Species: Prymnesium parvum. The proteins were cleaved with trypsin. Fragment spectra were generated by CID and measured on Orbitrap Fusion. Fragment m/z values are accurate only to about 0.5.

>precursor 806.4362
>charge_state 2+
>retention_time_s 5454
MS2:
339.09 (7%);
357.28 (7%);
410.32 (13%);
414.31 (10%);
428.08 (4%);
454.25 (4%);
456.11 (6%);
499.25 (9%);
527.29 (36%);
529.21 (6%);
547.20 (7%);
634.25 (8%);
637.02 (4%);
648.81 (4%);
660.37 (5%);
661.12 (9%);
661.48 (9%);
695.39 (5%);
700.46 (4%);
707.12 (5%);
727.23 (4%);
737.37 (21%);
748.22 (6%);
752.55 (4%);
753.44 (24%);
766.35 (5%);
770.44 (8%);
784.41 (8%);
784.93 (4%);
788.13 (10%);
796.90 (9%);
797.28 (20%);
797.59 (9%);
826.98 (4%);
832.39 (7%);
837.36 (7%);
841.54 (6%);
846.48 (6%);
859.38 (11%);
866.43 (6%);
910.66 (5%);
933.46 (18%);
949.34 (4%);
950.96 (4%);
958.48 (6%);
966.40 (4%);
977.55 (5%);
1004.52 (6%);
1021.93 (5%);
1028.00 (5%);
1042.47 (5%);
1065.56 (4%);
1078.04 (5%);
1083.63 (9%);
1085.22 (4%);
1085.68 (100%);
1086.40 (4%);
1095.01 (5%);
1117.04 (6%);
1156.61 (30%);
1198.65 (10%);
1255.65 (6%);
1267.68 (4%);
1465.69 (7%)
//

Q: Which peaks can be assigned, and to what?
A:
414.31  y4
529.21  y5 +D
770.44  y7 +QL
1085.68  y10 +PAF
1156.61  y11 +A
1255.65  y12 +V
357.28  b4
527.29  b6 +VA
695.39  b8 +PA
1083.63  b11 +FQL
1198.65  b12 +D
752.55  y7-H2O
753.44  y7-NH3
1065.56  b11-H2O
499.25  a6
1267.68  a13
797.28  parent-H2O^2

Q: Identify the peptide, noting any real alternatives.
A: GAVEVAPAFQLDPAVK
How sure: 99%
Runners-up: none